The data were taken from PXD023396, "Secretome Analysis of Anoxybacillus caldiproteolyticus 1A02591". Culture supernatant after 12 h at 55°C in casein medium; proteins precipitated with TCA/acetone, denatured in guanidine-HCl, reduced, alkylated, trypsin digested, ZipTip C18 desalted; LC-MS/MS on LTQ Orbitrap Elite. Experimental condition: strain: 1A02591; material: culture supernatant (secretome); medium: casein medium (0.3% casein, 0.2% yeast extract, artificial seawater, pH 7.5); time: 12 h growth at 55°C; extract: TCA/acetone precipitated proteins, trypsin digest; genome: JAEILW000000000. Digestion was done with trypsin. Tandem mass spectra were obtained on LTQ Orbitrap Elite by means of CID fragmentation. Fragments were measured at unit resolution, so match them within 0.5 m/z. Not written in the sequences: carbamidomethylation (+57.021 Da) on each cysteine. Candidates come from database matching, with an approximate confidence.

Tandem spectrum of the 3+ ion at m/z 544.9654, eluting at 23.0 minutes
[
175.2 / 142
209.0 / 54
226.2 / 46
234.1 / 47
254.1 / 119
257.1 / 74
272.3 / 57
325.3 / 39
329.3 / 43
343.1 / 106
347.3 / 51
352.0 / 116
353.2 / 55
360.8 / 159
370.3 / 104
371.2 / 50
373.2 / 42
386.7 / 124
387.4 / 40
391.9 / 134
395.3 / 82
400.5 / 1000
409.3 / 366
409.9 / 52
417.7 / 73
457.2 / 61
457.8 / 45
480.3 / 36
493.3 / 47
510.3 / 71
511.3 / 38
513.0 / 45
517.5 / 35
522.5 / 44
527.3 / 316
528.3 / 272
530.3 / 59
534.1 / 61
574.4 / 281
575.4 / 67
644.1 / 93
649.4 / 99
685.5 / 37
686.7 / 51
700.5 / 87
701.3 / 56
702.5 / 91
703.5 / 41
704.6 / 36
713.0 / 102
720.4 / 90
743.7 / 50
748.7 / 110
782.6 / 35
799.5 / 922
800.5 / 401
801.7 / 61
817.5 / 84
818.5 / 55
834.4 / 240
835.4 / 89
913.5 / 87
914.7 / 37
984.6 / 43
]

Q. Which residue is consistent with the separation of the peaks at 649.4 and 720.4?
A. The gap equals 71.0 and corresponds to alanine (A), which has a residue mass of 71.0.

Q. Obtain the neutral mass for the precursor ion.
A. 1631.874 Da, found by subtracting 1.00728 from the m/z and multiplying the difference by 3.

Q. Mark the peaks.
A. 347.3 [y3 +ISK]; 574.4 [y6 +GGI]; 702.5 [y7 +Q]; 799.5 [y8 +P]; 400.5 [y8(2+)]; 913.5 [y9 +N]; 984.6 [y10 +A]; 713.0 [y14(2+)]; 748.7 [y15(2+) +A]; 649.4 [b6]; 325.3 [b6(2+)]; 720.4 [b7 +A]; 360.8 [b7(2+)]; 834.4 [b8 +N]; 417.7 [b8(2+)]; 530.3 [b10(2+) +PQ]; 644.1 [b13(2+) +GGI]; 700.5 [b14(2+) +I]; 329.3 [y3-18]; 685.5 [y7-17]; 817.5 [b8-17]; 352.0 [y7(2+) or b7-18(2+)]; 575.4 [y6+i]; 800.5 [y8+i]; 818.5 [b8-17+i]; 835.4 [b8+i]; 914.7 [y9+i]

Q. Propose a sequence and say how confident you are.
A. HAKPSQANPQGGIISK (confidence 99%)